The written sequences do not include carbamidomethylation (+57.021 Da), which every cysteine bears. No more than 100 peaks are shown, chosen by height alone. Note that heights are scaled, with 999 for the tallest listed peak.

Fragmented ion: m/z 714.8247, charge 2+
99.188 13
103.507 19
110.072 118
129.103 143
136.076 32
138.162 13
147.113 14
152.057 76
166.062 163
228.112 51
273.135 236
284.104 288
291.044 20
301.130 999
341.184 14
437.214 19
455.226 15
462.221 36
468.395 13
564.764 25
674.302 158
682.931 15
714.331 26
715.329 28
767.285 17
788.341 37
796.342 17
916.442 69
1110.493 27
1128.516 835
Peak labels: y1+ 147.11 | y4+ 462.22 | y6+ 674.30 | y7+ 788.34 | y8+ 916.44 | y10+ 1128.52 | y10++ 564.76 | b2+ 301.13 | y1-H2O+ 129.10 | a2+ 273.14 | internal PDK 341.18 | internal PDKN 455.23 | imm(H) 110.07 | imm(Y) 136.08
Peptide candidates:
  YHPDKNPDEGEK: 0.99
Modified residues: none
Formula: C61H89N17O23
Calculated mass: 1427.6317 Da
Mass error: +2.2 ppm
Intensity explained: 77%
Cleavages seen: 6 of 11
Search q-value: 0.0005
Organism: Mus musculus
Precursor neutral mass: 1427.635 Da

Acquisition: Sampled organism(s): Mus musculus. Sample details: strain: NOD; material: pancreatic islets. The protein sample was treated with trypsin for digestion. Instrument | timsTOF. Where isotope peaks gave a fragment's charge, it was converted to its singly charged m/z.